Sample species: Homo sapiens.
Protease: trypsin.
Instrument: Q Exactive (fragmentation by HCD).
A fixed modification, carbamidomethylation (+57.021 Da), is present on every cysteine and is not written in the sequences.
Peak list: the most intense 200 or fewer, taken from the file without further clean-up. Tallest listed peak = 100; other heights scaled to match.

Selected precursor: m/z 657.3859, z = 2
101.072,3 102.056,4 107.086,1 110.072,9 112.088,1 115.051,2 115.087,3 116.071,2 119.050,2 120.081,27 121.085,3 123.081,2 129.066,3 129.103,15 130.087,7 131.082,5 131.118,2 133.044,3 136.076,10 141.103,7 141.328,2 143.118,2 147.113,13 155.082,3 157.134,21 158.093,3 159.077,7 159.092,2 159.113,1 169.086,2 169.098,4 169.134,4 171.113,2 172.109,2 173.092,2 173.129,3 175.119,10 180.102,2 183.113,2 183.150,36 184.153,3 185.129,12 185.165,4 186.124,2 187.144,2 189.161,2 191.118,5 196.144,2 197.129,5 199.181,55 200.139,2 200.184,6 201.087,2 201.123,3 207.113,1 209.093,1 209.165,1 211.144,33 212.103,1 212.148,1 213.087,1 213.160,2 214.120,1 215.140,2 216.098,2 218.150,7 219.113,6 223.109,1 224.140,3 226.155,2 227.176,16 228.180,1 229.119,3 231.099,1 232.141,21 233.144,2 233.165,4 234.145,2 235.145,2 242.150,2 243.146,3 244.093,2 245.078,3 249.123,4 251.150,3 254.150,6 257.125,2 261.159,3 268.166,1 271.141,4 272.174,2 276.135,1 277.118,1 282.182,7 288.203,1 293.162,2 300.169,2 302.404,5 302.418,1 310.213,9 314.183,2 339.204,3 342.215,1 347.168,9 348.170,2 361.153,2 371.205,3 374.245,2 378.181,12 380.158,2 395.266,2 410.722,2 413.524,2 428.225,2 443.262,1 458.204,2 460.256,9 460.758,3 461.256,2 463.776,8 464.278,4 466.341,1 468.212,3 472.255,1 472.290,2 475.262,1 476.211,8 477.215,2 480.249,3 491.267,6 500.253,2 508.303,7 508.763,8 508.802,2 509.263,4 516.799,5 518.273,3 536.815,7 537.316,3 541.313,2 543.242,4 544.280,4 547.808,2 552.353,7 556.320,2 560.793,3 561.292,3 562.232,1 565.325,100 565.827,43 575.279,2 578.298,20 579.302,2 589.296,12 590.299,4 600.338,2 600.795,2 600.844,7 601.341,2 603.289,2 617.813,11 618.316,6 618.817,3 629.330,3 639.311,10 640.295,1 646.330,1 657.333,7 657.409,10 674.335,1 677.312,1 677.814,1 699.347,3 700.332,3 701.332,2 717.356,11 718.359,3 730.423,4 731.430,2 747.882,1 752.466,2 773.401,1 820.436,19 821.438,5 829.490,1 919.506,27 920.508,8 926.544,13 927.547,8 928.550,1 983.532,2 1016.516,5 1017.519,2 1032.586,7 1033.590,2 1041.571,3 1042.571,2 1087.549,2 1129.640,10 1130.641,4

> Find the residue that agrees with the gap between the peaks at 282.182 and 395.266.
Difference 113.084, in line with leucine or isoleucine (L/I) (residue mass 113.084).

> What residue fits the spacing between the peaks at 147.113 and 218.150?
That is a gap of 71.037, so it matches alanine (A) (residue mass 71.037).

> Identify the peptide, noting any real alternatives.
IAPLVK(+114.04)SLCAK [confident]

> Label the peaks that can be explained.
565.325 y9(2+); 565.827 y9(2+) isotope; 919.506 y7; 157.134 a2; 578.298 y5; 820.436 y6; 129.103 y1-H2O; 147.113 y1; 185.129 b2; 378.181 y3; 1129.640 y9; 460.256 y7(2+); 310.213 internal PLV; 920.508 y7 isotope; 1032.586 y8; 282.182 b3; 600.844 y10(2+); 552.353 internal PLVK(+114.04); 218.150 y2; 130.087 y1-NH3; 491.267 y4; 516.799 y8(2+); 821.438 y6 isotope; 1130.641 y9 isotope; 460.758 y7(2+) isotope; 133.044 Imm-C(cam); 201.123 y2-NH3; 579.302 y5 isotope; 410.722 y6(2+); 200.139 y2-H2O; 601.341 y10(2+) isotope; 556.320 y9-H2O(2+); 1033.590 y8 isotope; 395.266 b4; 752.466 internal PLVK(+114.04)SL; 603.289 internal K(+114.04)SLC; 361.153 y3-NH3; 461.256 y7(2+) 2nd isotope; 443.262 internal K(+114.04)SL

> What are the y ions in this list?
y1, y2, y3, y4, y5, y6, y7, y8, y9 and y10.